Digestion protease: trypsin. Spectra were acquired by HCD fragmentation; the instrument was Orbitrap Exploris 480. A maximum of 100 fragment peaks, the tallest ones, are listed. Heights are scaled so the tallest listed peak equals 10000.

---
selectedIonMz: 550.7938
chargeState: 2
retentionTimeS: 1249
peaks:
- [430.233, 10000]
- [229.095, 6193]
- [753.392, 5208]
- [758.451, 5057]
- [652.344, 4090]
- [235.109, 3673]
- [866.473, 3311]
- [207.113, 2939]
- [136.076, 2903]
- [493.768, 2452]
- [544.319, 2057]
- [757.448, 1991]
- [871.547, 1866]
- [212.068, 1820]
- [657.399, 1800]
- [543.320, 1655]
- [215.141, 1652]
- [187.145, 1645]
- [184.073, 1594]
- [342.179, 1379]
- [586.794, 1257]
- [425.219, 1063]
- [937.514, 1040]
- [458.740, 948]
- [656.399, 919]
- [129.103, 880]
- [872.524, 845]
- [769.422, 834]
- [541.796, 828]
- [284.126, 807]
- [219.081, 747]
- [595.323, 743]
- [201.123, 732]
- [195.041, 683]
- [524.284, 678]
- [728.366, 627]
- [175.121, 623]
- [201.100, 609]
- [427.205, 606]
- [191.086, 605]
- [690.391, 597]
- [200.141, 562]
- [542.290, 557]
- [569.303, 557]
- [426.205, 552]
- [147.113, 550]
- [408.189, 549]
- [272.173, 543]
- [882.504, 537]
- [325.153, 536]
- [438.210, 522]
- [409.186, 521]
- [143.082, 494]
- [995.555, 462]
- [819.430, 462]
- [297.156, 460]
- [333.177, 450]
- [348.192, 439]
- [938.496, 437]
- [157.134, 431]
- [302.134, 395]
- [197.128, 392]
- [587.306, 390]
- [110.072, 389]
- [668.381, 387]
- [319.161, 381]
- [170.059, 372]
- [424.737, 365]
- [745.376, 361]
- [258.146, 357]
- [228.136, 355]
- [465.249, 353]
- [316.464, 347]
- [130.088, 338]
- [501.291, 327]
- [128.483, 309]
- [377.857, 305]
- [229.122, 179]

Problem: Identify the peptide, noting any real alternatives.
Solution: YALTGAVYSR - near certain, 99%

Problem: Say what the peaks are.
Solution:
y1: 175.121
y3: 425.219
y4: 524.284
y5: 595.323
y6: 652.344
y7: 753.392
y8: 866.473
y9: 937.514
b2: 235.109
b3: 348.192
y3-NH3: 408.189
y8-H2O(2+): 424.737
a2: 207.113
precursor-H2O(2+): 541.796
int. GAV: 228.136
imm. Y: 136.076